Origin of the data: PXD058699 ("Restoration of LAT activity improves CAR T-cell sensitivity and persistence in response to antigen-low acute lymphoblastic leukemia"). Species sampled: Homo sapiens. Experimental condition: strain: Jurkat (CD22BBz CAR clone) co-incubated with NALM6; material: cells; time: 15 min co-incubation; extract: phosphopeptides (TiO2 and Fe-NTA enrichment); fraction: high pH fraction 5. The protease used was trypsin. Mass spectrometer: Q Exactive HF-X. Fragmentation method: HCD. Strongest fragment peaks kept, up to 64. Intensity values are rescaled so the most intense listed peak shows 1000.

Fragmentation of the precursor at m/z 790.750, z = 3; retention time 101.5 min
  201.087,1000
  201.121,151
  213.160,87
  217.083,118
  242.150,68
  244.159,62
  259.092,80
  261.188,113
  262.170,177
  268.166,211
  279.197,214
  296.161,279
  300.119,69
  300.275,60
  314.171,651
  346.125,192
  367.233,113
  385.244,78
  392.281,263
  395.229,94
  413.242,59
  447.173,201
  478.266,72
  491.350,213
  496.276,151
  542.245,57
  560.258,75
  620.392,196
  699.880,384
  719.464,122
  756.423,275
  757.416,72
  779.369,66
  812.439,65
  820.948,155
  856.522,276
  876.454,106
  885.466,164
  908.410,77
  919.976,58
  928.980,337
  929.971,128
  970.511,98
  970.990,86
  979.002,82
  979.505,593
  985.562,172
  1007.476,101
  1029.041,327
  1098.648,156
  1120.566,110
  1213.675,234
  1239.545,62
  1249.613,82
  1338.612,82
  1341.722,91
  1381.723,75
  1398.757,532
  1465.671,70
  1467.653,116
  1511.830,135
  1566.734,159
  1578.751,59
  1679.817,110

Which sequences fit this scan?
EAIVTSEELGQDLEHVEVLQK[+4.0251] (prob. 99%)

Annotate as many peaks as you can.
ion	m/z
b2	201.087
internal IV	213.160
internal SE	217.083
internal LQ	242.150
internal EE	259.092
y2-18	261.188
y2-17	262.170
y2	279.197
b3-18	296.161
b3	314.171
internal SEE	346.125
a4	385.244
y3	392.281
b4-18	395.229
b4	413.242
internal TSEE	447.173
y4	491.350
b5-18	496.276
y5	620.392
y12^2+	699.880
y6	719.464
y13^2+	756.423
y14-17^2+	812.439
y14^2+	820.948
y7	856.522
y15-18^2+	876.454
y15^2+	885.466
y16-18^2+	919.976
y16^2+	928.980
y17-17^2+	970.990
y17^2+	979.505
y8	985.562
y18^2+	1029.041
y9	1098.648
y10	1213.675
y11	1341.722
y12-17	1381.723
y12	1398.757
y13	1511.830

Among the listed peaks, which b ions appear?
b2, b3 and b4.